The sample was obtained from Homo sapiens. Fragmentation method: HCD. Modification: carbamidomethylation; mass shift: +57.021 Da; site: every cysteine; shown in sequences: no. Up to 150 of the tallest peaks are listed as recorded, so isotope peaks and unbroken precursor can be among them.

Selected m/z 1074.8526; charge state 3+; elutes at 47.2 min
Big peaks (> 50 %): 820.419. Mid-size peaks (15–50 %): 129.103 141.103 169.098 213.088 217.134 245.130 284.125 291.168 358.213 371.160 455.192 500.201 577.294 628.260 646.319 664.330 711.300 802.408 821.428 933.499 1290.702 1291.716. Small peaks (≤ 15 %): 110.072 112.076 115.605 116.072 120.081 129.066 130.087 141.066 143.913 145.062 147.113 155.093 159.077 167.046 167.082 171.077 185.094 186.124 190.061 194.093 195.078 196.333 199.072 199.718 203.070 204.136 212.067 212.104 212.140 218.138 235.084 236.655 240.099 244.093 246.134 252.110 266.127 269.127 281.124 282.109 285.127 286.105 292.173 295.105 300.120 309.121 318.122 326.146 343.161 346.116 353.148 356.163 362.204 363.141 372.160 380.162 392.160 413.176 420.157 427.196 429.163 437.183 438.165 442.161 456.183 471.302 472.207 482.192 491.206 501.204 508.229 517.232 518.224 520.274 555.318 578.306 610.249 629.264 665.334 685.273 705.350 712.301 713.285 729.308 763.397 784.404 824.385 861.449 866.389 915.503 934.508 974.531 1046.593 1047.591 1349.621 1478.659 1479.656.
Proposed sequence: GEDCESPAPEADRPHQRPFLIGVSGGTASGK
Conf.: high, 90%
Elemental formula: C135H212N42O48S | Calculated mass: 3221.5160 Da | Precursor error: +6.2 ppm | Protein match: Uridine-cytidine kinase 1 (UCK1, Q9HA47) | Protein positions: 6-36
Matched peaks: Imm-H at 110.072, Imm-F at 120.081, y1-H2O at 129.103, y1-NH3 at 130.087, y1 at 147.113, a2 at 159.077, y2-H2O at 186.124, y2 at 204.136, y3 at 291.168, y3 M+1 at 292.173, internal PFL at 358.213, y4 at 362.204, internal PFLI at 471.302, y6 at 520.274, y7 at 577.294, y8-H2O at 646.319, y8 at 664.330, y8 M+1 at 665.334, y9 at 763.397, y10-H2O at 802.408, y10 at 820.419, y10 M+1 at 821.428, y11-H2O at 915.503, y11 at 933.499, y11 M+1 at 934.508, y19-NH3++ at 974.531, y12 at 1046.593, y12 M+1 at 1047.591, y14 at 1290.702, y14 M+1 at 1291.716